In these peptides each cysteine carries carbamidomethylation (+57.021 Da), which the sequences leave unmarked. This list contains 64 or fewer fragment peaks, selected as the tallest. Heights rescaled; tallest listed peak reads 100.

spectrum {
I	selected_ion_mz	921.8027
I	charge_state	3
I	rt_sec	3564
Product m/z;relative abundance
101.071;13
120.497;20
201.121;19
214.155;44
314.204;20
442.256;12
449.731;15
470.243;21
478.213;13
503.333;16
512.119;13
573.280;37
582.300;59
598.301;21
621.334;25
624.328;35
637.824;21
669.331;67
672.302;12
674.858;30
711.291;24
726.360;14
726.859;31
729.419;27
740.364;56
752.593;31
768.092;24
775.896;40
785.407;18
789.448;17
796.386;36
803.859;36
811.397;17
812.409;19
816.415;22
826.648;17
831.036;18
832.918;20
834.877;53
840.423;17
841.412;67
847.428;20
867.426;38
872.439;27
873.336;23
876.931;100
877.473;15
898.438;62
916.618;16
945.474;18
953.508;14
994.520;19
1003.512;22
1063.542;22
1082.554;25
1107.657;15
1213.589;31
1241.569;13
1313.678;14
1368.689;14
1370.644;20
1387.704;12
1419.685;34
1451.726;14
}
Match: YLYDQLATICPIVMALSAASPFYR
Confidence in the match: 0.90
Chemical formula: C128H195N29O35S2 | Precursor mass error: +1.8 ppm | Matched intensity: 31% | Cleavages seen: 11 of 23 | Species: Homo sapiens | Stretches of unproven order: Y1-L6, T8-C10, P11-I12, A15-L16, P21-R24
Ions assigned:
| m/z | ion |
|---|---|
| 101.07 | Q immonium |
| 449.73 | y8^2 |
| 470.24 | int CPIV |
| 582.30 | y4 |
| 598.30 | y11-H2O^2 |
| 669.33 | y5 |
| 740.36 | y6 |
| 796.39 | b6 |
| 811.40 | y7 |
| 832.92 | y15-H2O^2 |
| 867.43 | b7 |
| 898.44 | y8 |
| 1063.54 | b9-H2O |
| 1082.55 | y10 |
| 1213.59 | y11 |
| 1241.57 | b10 |
| 1451.73 | b12 |

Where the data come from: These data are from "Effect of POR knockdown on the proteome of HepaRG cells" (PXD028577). Taxon: Homo sapiens. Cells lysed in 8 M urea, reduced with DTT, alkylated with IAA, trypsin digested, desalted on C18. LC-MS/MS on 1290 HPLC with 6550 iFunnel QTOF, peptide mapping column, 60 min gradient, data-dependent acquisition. Recorded for this sample: strain: HepaRG; material: differentiated HepaRG cells; genotype: vector control. The proteins underwent trypsin digestion. Spectrometer: 6550 iFunnel Q-TOF LC/MS.